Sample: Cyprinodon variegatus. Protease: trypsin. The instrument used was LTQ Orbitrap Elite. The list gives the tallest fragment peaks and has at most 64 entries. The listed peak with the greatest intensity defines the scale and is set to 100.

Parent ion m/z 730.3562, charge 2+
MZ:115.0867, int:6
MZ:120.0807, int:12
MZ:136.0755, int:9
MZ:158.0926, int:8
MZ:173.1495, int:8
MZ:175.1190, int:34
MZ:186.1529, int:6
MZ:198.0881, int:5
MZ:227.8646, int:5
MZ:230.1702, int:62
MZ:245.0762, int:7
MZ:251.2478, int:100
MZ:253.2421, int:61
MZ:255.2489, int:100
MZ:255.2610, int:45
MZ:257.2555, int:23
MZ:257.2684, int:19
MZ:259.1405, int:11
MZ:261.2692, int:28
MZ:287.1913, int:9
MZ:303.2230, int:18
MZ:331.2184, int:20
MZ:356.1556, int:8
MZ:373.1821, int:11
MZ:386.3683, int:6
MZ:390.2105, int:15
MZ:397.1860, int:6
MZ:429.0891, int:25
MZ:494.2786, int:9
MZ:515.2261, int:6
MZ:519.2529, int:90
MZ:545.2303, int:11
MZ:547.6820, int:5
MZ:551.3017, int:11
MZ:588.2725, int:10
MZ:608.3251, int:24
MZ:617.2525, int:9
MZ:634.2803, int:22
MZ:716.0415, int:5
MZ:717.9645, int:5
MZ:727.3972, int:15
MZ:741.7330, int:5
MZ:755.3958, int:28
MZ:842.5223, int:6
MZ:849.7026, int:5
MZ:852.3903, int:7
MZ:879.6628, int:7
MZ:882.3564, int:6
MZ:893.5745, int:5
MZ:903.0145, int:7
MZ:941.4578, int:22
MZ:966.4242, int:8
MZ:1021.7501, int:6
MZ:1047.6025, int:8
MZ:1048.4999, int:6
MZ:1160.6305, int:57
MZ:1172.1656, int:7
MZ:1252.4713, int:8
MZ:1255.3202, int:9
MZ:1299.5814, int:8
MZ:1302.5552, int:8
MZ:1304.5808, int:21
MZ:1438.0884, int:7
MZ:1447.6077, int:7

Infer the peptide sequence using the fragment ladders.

Precursor m/z 730.3562, charge 2+, neutral mass 1458.698 Da.

y series, C-terminal end first, starting from the mass of water plus a proton (19.018):
y1 175.1190: +156.1012 = R
y3 390.2105: +215.0915 = possibly N + T, or Q + S
y4 519.2529: +129.0424 = E
y5 634.2803: +115.0274 = perhaps D
y7 852.3903: +218.1100 = possibly A + F
y 966.4242: +114.0339 = perhaps N, or G + G
What remains between the final y ion and the whole peptide (MH+)? 493.28 = possibly T + Y, after taking off the terminal +229.16

Series: b; read from: N-terminus; start: a proton (1.007):
b1 331.2184: +330.2111 = T with the terminal +229.16
b2 494.2786: +163.0602 = Y
b3 551.3017: +57.0231 = G
b4 608.3251: +57.0234 = G
b5 755.3958: +147.0707 = F
b 941.4578: +186.0620 = possibly W, or A + D, or E + G

The complement of y 634.2803 lies 71.04 from b 755.3958: A

From these steps alone: [TMT6plex]-TYGGFA<gap 115.0274>E<gap 215.0915>R.

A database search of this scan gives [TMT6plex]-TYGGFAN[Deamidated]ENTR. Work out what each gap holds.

115.0274 Da is N[Deamidated], whose residues add up to 115.027.
215.0915 Da is NT, whose residues add up to 215.091.
Total: 1458.694 Da calculated, 1458.698 Da from the precursor.

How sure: 99%
Marked peaks: 120.0807: imm. F, 136.0755: imm. Y, 158.0926: y1-NH3, 175.1190: y1, 230.1702: cleaved tag, 259.1405: y2-NH3, 303.2230: a1, 331.2184: b1, 373.1821: y3-NH3, 390.2105: y3, 494.2786: b2, 519.2529: y4, 551.3017: b3, 608.3251: b4, 617.2525: y5-NH3, 634.2803: y5, 727.3972: a5, 755.3958: b5, 852.3903: y7, 941.4578: b7, 966.4242: y9